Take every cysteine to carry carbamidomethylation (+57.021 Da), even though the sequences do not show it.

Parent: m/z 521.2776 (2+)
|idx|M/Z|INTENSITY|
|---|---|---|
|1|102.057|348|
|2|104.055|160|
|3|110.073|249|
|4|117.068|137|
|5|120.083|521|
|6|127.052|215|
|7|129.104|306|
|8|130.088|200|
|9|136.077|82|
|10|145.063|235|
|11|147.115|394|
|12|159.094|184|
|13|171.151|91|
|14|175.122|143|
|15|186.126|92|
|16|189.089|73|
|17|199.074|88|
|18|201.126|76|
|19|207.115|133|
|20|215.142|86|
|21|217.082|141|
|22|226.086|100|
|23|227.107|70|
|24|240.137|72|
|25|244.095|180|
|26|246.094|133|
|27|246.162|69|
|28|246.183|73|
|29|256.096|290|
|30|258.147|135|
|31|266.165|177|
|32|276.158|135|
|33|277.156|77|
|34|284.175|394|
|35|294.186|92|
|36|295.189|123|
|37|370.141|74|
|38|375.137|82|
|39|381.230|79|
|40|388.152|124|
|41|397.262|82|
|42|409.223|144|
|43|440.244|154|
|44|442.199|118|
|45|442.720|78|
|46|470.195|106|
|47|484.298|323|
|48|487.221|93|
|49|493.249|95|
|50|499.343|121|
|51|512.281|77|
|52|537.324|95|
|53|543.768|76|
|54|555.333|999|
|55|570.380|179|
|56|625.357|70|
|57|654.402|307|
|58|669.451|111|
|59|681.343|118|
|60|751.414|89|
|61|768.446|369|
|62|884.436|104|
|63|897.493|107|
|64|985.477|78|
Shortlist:
- GSENVASLHK (99%)
Chemical formula: C43H72N14O16; Calculated monoisotopic mass: 1040.5251 Da; Precursor mass error: +14.9 ppm; Matched intensity: 62%; Cleavages seen: 8 of 9; From protein: Small ribosomal subunit protein bS20 (rpsT, A0AAW9KB05); Location: 42-51; Stretches of unproven order: G1-S2
Interpreted peaks:
ion	m/z
imm(E)	102.057
imm(H)	110.073
a2	117.068
b2-H2O	127.052
y1-H2O	129.104
y1-NH3	130.088
b2	145.063
y1	147.115
int(SL)	201.126
int(EN-H2O)	226.086
int(VAS-H2O)	240.137
int(EN)	244.095
b3-H2O	256.096
int(VAS)	258.147
y2-H2O	266.165
y2	284.175
b4-H2O	370.141
b4	388.152
y3	397.262
int(ASLH)	409.223
y8-H2O^2	440.244
b5-NH3	470.195
y4	484.298
b5	487.221
y5-H2O	537.324
y5	555.333
y6	654.402
y7-NH3	751.414
y7	768.446
y8	897.493

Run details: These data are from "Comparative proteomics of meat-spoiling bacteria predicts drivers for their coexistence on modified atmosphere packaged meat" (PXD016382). Experimental condition: material: bacterial cells; medium: meat simulation medium; time: exponential growth phase. Proteins were digested with trypsin. For these measurements the instrument was Q Exactive HF-X and fragmentation was done by HCD.